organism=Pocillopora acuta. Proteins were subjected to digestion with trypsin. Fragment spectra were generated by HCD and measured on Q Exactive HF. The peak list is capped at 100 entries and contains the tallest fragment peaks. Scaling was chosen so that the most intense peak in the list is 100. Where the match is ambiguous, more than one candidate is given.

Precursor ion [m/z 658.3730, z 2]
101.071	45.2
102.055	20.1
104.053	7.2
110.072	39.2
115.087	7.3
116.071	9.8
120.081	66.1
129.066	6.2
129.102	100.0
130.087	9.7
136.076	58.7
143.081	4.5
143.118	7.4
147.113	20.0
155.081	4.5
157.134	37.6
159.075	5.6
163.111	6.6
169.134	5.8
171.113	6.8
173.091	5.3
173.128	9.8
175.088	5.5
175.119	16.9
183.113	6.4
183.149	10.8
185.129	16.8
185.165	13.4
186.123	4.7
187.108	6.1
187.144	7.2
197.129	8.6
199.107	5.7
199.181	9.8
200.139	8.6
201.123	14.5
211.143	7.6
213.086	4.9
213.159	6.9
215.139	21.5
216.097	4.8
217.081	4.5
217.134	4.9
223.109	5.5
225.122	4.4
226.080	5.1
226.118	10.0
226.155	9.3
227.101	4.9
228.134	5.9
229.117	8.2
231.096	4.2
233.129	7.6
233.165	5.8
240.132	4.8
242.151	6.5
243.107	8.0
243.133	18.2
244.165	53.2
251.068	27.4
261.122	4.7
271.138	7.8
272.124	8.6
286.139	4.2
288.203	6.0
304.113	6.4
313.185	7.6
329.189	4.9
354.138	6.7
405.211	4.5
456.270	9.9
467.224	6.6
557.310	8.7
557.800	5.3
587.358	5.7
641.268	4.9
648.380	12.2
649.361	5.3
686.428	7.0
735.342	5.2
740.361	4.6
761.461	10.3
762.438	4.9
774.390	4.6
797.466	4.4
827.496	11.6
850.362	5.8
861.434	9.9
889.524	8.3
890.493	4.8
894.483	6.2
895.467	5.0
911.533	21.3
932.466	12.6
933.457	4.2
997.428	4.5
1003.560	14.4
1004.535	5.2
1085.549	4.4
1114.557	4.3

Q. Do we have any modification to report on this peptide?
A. Negative.

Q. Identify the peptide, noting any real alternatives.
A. ALQNGALGSFIPK - high

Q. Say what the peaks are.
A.
129.102 → y1-H2O
120.081 → Imm-F
244.165 → y2
101.071 → Imm-Q
157.134 → a2
147.113 → y1
185.129 → b2
1003.560 → y10
648.380 → y6
761.461 → y7
130.087 → y1-NH3
226.155 → y2-H2O
557.310 → y11-H2O++
889.524 → y9
243.107 → NGA internal
313.185 → b3
467.224 → b5-NH3
242.151 → GAL internal
649.361 → parent-H2O++
557.800 → y11-NH3++
405.211 → LGSF internal

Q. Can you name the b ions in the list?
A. b2 and b3.